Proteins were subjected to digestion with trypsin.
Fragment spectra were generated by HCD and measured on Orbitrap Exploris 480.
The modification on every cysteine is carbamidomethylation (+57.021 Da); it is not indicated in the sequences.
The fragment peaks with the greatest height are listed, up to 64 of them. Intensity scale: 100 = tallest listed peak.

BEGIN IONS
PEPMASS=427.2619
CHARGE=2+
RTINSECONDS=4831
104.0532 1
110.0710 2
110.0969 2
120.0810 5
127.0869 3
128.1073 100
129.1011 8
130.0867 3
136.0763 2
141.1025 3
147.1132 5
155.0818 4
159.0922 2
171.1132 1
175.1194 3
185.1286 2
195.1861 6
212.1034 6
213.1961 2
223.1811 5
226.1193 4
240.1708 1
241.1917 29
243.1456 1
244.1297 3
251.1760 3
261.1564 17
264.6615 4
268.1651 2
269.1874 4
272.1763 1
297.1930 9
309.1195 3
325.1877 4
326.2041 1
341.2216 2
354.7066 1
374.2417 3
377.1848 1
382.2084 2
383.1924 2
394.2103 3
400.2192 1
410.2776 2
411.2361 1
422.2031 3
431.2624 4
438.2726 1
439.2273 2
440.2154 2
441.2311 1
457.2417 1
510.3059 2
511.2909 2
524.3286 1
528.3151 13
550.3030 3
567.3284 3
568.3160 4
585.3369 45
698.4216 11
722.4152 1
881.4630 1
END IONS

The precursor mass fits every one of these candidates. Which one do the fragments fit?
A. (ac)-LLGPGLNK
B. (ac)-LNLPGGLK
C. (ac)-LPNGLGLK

Candidate A: (ac)-LLGPGLNK.

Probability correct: 0.85
Annotation:
- y1 +K, 147.11
- y2 +N, 261.16
- y3 +L, 374.24
- y4 +G, 431.26
- y5 +P, 528.32
- y5++, 264.66
- y6 +G, 585.34
- y7 +L, 698.42
- b2 +(ac)-LL, 269.19
- y1-H2O, 129.10
- y1-NH3, 130.09
- y2-H2O, 243.15
- y2-NH3, 244.13
- y5-NH3, 511.29
- y6-NH3, 568.32
- b2-H2O, 251.18
- a1, 128.11
- a2, 241.19
- internal GP-CO, 127.09
- internal GP, 155.08
- internal LG, 171.11
- internal GPG, 212.10
- internal LGP, 268.17
- internal LGPG, 325.19
- internal PGLN, 382.21